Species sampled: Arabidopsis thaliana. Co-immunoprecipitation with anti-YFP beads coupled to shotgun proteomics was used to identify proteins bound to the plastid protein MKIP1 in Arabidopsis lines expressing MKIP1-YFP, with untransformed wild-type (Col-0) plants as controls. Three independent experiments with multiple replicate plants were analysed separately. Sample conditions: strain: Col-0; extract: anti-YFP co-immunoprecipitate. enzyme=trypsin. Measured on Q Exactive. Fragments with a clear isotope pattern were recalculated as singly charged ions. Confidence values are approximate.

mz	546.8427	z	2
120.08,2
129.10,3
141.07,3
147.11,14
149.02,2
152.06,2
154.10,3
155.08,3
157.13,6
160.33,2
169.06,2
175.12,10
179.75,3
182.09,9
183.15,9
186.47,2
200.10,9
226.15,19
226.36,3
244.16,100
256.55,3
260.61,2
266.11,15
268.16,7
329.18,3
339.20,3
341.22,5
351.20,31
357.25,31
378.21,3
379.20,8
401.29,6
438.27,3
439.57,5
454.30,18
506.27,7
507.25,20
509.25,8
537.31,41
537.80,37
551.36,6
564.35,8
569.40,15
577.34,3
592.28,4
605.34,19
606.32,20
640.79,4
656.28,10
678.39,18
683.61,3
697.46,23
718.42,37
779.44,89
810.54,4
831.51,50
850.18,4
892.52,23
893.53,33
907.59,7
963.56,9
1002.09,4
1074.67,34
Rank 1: QGPIQVIIPK
Assignment confidence: near certain, 99%
Molecular formula: C51H89N13O13 | Precursor error: +0.5 ppm | Backbone bonds with an ion: 7 of 9 | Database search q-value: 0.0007 | Order taken from the database: Q1-G2, V6-I7
Matched peaks: 244.16 [y2], 831.51 [b8-H2O], 718.42 [b7-H2O], 357.25 [y3], 697.46 [y6], 606.32 [b6-NH3], 507.25 [b5-NH3], 226.15 [y2-H2O], 605.34 [b6-H2O], 454.30 [y8++], 569.40 [y5], 266.11 [b3-NH3], 147.11 [y1], 379.20 [b4-NH3], 506.27 [b5-H2O], 907.59 [y8], 268.16 [internal GPI], 551.36 [internal PIQVI], 341.22 [internal IQV], 810.54 [y7], 339.20 [internal PIQ], 129.10 [y1-H2O], 378.21 [b4-H2O], 438.27 [internal PIQV], 155.08 [internal GP], 169.06 [b2-NH3]